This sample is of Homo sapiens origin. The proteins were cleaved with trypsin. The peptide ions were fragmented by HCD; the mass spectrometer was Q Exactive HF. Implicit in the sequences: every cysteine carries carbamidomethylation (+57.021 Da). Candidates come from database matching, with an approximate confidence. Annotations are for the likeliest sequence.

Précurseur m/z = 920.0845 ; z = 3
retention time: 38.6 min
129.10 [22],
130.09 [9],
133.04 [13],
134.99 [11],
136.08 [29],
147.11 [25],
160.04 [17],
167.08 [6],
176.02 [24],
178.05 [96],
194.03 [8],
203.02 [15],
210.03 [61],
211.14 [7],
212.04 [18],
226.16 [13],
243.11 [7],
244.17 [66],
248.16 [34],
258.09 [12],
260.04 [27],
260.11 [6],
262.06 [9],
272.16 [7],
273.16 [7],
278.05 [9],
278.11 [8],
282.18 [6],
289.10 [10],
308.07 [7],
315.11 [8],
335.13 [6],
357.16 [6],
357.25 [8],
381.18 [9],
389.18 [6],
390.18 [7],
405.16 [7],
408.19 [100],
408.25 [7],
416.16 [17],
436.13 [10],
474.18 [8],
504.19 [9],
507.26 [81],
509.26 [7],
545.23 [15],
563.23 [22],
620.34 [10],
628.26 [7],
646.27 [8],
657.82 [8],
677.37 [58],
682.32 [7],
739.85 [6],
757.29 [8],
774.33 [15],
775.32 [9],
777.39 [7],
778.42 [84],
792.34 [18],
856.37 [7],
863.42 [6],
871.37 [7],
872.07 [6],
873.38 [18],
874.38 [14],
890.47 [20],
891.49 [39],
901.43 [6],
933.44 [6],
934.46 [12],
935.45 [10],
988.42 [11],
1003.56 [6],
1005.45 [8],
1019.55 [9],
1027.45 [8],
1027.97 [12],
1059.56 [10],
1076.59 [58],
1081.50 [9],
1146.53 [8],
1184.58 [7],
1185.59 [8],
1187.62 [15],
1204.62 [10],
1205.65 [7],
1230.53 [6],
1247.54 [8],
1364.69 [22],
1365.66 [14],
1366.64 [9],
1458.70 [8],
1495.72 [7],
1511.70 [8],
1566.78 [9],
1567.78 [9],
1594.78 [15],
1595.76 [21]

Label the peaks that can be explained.
147.11 y1
248.16 y2
408.19 y3
507.26 y4
620.34 y5
677.37 y6
778.42 y7
891.49 y8
1019.55 y9
1076.59 y10
1204.62 y11
1364.69 y12
1511.70 y13
416.16 b4
563.23 b5
792.34 b7
1005.45 b9
1247.54 b11
129.10 y1-18
130.09 y1-17
390.18 y3-18
1059.56 y10-17
1187.62 y11-17
545.23 b5-18
646.27 b6-18
774.33 b7-18
775.32 b7-17
873.38 b8-18
874.38 b8-17
988.42 b9-17
1230.53 b11-17
243.11 NQ internal
258.09 PC internal
260.11 VC internal
272.16 LTG internal
289.10 CQ internal
308.07 M[Oxidation]C internal
315.11 GPC internal
357.16 NNQ internal
436.13 QM[Oxidation]C internal
474.18 CQGQ internal
504.19 NNQM[Oxidation] internal
133.04 Imm-C(cam)

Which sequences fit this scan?
TGPCFTQVNNQM[Oxidation]CQGQLTGIVCTK
Est. probability: 99%

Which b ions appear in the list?
b4, b5, b7, b9 and b11.

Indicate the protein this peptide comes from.
Fibrillin-2 (FBN2, P35556), residues 213 to 236.

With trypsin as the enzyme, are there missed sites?
Zero.